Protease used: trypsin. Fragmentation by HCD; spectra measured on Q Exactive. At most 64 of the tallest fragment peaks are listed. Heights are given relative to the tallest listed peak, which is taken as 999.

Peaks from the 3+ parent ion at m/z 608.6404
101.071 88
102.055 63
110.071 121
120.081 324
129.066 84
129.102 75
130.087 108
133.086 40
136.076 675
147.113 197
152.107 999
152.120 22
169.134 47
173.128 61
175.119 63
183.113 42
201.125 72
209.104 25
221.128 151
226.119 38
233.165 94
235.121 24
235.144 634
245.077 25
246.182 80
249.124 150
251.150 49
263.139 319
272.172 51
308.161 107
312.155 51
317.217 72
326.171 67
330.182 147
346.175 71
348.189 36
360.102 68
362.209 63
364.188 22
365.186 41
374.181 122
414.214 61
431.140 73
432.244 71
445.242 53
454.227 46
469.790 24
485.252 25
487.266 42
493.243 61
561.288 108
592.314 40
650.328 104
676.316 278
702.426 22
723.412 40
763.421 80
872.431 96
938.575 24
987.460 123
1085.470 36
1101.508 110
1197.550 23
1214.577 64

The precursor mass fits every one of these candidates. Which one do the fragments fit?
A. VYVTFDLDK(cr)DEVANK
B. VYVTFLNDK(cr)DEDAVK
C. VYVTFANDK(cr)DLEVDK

Result: B, VYVTFLNDK(cr)DEDAVK. How many b and y ions match? 4 for A, 13 for B and 4 for C.

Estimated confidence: 0.99
Fragment matches:
| m/z | ion |
|---|---|
| 136.076 | immonium Y |
| 235.144 | a2 |
| 120.081 | immonium F |
| 263.139 | b2 |
| 676.316 | y6 |
| 147.113 | y1 |
| 221.128 | int. TF-28 |
| 249.124 | int. TF |
| 330.182 | int. VTF-18 |
| 987.460 | y8 |
| 1101.508 | y9 |
| 561.288 | y5 |
| 130.087 | y1-17 |
| 872.431 | y7 |
| 246.182 | y2 |
| 129.102 | y1-18 |
| 431.140 | int. DEDA |
| 317.217 | y3 |
| 201.125 | int. VT |
| 346.175 | int. YVT-18 |
| 432.244 | y4 |
| 360.102 | int. DED |
| 1214.577 | y10 |
| 102.055 | immonium E |
| 362.209 | b3 |
| 173.128 | int. VT-28 |
| 445.242 | b4-18 |
| 312.155 | int. DK(cr) |
| 183.113 | int. VT-18 |
| 592.314 | b5-18 |
| 723.412 | b6 |
| 348.189 | int. VTF |
| 245.077 | int. DE |
| 1197.550 | y10-17 |
| 364.188 | int. YVT |